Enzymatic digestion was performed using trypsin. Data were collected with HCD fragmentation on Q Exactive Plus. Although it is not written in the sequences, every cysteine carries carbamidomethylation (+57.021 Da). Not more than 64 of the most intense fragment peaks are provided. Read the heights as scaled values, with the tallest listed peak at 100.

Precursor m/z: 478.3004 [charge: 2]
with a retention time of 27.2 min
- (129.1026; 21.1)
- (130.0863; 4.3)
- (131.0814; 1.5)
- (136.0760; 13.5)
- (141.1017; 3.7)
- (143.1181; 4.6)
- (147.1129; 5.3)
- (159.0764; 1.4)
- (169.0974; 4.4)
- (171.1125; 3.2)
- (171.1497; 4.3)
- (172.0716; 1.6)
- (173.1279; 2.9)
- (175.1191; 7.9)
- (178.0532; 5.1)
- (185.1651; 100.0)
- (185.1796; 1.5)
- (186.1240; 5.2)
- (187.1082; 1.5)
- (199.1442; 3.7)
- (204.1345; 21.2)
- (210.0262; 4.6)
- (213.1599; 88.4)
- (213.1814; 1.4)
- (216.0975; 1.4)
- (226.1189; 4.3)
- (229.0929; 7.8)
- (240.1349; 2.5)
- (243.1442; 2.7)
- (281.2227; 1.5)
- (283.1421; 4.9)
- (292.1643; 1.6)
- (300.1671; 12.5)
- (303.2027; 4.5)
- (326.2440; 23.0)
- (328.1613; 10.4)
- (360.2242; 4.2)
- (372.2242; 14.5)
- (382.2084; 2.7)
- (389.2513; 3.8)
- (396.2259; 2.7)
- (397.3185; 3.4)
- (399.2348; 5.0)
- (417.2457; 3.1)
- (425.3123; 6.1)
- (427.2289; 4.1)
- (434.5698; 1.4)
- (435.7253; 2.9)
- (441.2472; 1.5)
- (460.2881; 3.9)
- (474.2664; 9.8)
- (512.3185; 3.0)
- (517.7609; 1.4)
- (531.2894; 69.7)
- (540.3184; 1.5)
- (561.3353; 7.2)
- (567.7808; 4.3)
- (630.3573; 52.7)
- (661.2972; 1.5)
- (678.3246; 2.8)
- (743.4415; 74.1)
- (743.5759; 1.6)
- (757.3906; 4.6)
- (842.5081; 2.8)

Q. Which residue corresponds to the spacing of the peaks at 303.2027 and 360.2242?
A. It works out to 57.0215, which fits glycine (G) (residue mass 57.0215).

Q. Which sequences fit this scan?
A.
- LVIVGGGGVGK | firm, 99%

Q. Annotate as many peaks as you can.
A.
m/z 147.11: y1
m/z 204.13: y2
m/z 303.20: y3
m/z 360.22: y4
m/z 417.25: y5
m/z 474.27: y6
m/z 531.29: y7
m/z 630.36: y8
m/z 743.44: y9
m/z 372.22: y9++
m/z 842.51: y10
m/z 213.16: b2
m/z 326.24: b3
m/z 425.31: b4
m/z 129.10: y1-H2O
m/z 130.09: y1-NH3
m/z 186.12: y2-H2O
m/z 187.11: y2-NH3
m/z 185.17: a2
m/z 397.32: a4
m/z 172.07: GGG internal
m/z 229.09: GGGG internal

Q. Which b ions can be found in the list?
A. b2, b3 and b4.